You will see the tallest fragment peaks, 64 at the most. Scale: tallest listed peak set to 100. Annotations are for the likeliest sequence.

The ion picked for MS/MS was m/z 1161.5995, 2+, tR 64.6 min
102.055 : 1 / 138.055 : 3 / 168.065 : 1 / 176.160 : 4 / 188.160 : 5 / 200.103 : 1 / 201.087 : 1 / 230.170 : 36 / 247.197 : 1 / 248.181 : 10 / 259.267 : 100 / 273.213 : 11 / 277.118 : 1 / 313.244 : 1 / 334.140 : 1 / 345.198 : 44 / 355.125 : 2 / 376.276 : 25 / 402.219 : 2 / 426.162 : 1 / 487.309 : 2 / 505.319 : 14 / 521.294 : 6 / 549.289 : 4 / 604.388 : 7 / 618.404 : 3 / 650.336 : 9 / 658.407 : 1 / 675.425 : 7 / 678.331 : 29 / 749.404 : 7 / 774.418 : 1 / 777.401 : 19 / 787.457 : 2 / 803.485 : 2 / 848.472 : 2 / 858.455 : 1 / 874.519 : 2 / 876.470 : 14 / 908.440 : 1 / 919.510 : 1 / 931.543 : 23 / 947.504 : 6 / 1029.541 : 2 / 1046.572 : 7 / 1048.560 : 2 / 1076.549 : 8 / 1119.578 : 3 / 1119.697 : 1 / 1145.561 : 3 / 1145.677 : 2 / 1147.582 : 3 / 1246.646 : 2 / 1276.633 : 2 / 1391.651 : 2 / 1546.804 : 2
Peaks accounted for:
m/z 376.276: y1 +K[TMT6plex]
m/z 505.319: y2 +E
m/z 604.388: y3 +V
m/z 675.425: y4 +A
m/z 803.485: y5 +Q
m/z 874.519: y6 +A
m/z 931.543: y7 +G
m/z 1046.572: y8 +N[Deamidated]
m/z 1246.646: y10 +AE
m/z 345.198: b1 +[TMT6plex]-N[Deamidated]
m/z 402.219: b2 +G
m/z 549.289: b3 +F
m/z 678.331: b4 +E
m/z 777.401: b5 +V
m/z 876.470: b6 +V
m/z 947.504: b7 +A
m/z 1076.549: b8 +E
m/z 1147.582: b9 +A
m/z 1276.633: b10 +E
m/z 1391.651: b11 +N[Deamidated]
m/z 487.309: y2-H2O
m/z 1029.541: y8-NH3
m/z 858.455: b6-H2O
m/z 521.294: a3
m/z 650.336: a4
m/z 749.404: a5
m/z 848.472: a6
m/z 919.510: a7
m/z 1048.560: a8
m/z 200.103: internal AQ
m/z 201.087: internal AE
m/z 277.118: internal FE
m/z 334.140: internal GFE
m/z 102.055: Imm-E
m/z 230.170: intact tag
Peptide: [TMT6plex]-N[Deamidated]GFEVVAEAEN[Deamidated]GAQAVEK[TMT6plex]
Conf.: 0.99
Molecular formula: C95[13C]8H162N22[15N]2O36 | Theoretical neutral mass: 2321.1793 Da | Precursor error: +2.2 ppm | Bonds covered: 17 of 17 | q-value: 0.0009 | Residues the ladder does not order: none

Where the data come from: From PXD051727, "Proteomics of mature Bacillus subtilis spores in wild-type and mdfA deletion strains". Source organism: Bacillus subtilis PY79. Protease used: trypsin. The instrument in this experiment was Orbitrap Fusion.